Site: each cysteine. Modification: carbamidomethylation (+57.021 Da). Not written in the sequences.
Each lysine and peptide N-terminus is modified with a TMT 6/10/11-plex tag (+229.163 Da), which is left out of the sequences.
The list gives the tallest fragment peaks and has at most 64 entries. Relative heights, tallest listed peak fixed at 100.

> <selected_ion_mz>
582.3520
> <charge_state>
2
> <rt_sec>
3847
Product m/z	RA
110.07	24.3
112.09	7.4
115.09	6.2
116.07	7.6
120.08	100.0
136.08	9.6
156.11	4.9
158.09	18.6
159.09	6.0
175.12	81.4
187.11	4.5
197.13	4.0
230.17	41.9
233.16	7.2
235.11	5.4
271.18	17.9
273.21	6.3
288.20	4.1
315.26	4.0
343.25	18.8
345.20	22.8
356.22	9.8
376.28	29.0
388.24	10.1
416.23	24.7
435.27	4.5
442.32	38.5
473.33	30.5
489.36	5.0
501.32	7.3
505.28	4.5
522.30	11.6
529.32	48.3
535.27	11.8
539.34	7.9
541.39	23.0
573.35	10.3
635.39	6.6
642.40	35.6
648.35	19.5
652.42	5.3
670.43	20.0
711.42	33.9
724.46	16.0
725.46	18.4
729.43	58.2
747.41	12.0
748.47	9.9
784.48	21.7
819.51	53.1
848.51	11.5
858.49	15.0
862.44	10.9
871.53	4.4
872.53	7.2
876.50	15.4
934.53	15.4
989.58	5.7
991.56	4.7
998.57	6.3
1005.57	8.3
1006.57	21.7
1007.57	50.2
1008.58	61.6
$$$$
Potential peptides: {"DALISFLR": "almost certain"}
Modified residues: only the fixed ones
Elemental formula: C51[13C]4H91N12[15N]O14
Monoisotopic mass: 1162.6913 Da
Precursor error: -1.6 ppm
Cleavages seen: 7 of 7
Source protein: N-acetylneuraminate lyase (Npl, Q9DCJ9)
Residues: 122-129
Organism: Mus musculus
Measured neutral mass: 1162.689 Da
Assignments: 112.09 immonium R-17, 120.08 immonium F, 158.09 y1-17, 175.12 y1, 230.17 tag ion, 235.11 int SF, 271.18 y2-17, 288.20 y2, 345.20 b1, 388.24 a2, 416.23 b2, 435.27 y3, 501.32 a3, 505.28 y4-17, 522.30 y4, 529.32 b3, 573.35 precursor-18^2+, 635.39 y5, 642.40 b4, 711.42 b5-18, 729.43 b5, 748.47 y6, 819.51 y7, 848.51 a6, 858.49 b6-18, 876.50 b6, 989.58 b7

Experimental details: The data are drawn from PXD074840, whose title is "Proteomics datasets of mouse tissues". Species sampled: Mus musculus. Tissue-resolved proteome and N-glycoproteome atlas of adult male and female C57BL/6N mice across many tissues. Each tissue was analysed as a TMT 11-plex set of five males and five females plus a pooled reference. The sample: strain: C57BL/6N; sex: male and female mixed in TMT set. Proteins were cut into peptides with trypsin. Recorded with HCD fragmentation (instrument: Orbitrap Exploris 240).